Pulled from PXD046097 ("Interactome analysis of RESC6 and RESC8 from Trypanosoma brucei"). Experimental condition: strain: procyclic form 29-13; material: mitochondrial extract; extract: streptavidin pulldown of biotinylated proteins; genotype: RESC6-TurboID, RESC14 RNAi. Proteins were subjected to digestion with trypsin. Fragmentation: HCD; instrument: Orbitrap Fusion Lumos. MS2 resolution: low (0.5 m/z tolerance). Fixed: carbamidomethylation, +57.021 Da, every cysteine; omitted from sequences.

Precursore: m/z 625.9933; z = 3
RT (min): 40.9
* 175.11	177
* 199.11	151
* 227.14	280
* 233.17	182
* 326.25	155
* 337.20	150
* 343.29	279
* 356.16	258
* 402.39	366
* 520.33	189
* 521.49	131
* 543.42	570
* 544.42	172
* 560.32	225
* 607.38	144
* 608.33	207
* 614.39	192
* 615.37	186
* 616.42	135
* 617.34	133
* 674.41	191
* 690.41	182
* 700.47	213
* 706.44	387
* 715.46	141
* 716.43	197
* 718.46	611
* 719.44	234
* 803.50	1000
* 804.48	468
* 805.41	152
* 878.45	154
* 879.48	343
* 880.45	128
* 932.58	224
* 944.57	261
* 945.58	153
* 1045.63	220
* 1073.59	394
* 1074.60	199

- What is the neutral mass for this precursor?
  The expression (m/z − 1.00728) × 3 evaluates to 1874.958 Da.

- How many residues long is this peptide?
  The peptide has 16 residues.

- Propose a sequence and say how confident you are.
  YRVTPTPEEPYSLPAR
Certainty: 99%
Other contenders: nothing close

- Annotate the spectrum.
  803.50 [y7], 718.46 [b6], 543.42 [y5], 804.48 [y7 13C], 1073.59 [b9], 706.44 [y6], 402.39 [y7^2], 343.29 [y3], 944.57 [b8], 719.44 [b6 13C], 932.58 [y8], 700.47 [b6-H2O], 1074.60 [b9 13C], 520.33 [b4], 690.41 [a6], 175.11 [y1], 544.42 [y5 13C], 326.25 [y3-NH3], 945.58 [b8 13C]

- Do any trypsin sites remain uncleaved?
  Yes; the enzyme missed 1, after R2.

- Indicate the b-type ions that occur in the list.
  b4, b6, b8 and b9.

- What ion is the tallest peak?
  At m/z 803.50: y7, corresponding to the last 7 residues (PYSLPAR), charge 1+.

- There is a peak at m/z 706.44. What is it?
  The peak at m/z 706.44 is y6: the last 6 residues (YSLPAR), charge 1+.